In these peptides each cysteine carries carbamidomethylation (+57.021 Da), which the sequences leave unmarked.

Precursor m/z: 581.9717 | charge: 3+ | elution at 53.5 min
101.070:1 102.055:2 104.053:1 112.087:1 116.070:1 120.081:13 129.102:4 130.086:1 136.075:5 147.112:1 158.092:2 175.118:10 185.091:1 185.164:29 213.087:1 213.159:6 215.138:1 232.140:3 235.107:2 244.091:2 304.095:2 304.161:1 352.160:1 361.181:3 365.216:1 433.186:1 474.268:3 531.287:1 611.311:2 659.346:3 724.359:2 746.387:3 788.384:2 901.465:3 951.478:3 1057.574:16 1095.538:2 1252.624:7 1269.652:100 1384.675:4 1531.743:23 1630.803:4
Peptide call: LVFDPDRLEQVQER (very strong)
Elemental formula: C76H122N22O25 | Monoisotopic mass: 1742.8951 Da | Mass error: -1.1 ppm | Share of listed intensity explained: 84% | Backbone bonds with an ion: 11 of 13 | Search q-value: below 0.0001 | Protein: DNA repair protein RecN (HMPREF9195_01881, A0AA87NKW4) | Residues: 291-304 | Precursor neutral mass: 1742.893 Da | Residues the ladder does not order: P5-D6, V11-Q12
Fragment matches:
1269.652 y10
185.164 a2
1531.743 y12
1057.574 y8
120.081 F immonium
175.118 y1
1252.624 y10-NH3
213.159 b2
1630.803 y13
1384.675 y11
901.465 y7
659.346 y5
158.092 y1-NH3
788.384 y6
102.055 E immonium
611.311 PDRLE internal
112.087 R-NH3 immonium
101.070 Q immonium
185.091 DP-CO internal
531.287 y4
213.087 DP internal
304.161 y2

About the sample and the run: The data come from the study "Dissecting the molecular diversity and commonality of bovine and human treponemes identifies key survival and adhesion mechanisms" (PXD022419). Sample details: material: cell pellet. Digest: trypsin. The data come from Q Exactive.